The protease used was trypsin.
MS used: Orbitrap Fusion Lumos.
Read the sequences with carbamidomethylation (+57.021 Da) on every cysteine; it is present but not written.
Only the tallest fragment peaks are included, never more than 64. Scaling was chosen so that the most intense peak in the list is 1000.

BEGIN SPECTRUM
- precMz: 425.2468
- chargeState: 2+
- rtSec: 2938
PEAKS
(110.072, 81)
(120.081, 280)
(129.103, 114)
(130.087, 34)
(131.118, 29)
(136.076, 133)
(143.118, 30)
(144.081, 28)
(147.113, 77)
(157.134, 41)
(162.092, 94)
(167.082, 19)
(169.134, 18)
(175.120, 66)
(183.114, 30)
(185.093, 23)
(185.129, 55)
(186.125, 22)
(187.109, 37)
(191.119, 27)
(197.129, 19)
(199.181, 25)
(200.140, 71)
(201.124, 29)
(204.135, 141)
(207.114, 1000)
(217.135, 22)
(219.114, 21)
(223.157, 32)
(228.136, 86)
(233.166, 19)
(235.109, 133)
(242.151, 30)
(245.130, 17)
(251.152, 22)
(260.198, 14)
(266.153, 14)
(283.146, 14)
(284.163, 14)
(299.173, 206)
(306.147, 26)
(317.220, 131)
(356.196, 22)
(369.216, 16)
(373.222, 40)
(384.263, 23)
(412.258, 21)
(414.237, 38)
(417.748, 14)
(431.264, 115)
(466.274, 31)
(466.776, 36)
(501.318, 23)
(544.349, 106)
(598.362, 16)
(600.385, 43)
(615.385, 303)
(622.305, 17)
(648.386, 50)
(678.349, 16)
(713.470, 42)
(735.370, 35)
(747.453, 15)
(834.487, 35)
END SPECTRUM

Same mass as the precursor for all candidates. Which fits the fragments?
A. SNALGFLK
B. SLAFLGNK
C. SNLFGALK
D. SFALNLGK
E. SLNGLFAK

D: SFALNLGK. How many b and y ions does each candidate match? 2 for A, 3 for B, 2 for C, 8 for D and 2 for E.

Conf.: 0.99
Fragment annotation: imm F at 120.081, y1-H2O at 129.103, y1-NH3 at 130.087, y1 at 147.113, int AL-CO at 157.134, int AL at 185.129, y2-H2O at 186.125, y2-NH3 at 187.109, int FA-CO at 191.119, int LN-CO at 200.140, y2 at 204.135, a2 at 207.114, int FA at 219.114, int LN at 228.136, b2 at 235.109, int ALN at 299.173, b3 at 306.147, y3 at 317.220, y7-NH3^2+ at 373.222, int ALNL at 412.258, y4-NH3 at 414.237, y4 at 431.264, y5 at 544.349, y6-NH3 at 598.362, y6 at 615.385
Apparently also in the isolation window: LQVPSVFKPTR, 3+, precursor 424.59. Ions: y1 at 175.120, b2 at 242.151, y4 at 501.318, y5 at 648.386, y6 at 747.453, y7 at 834.487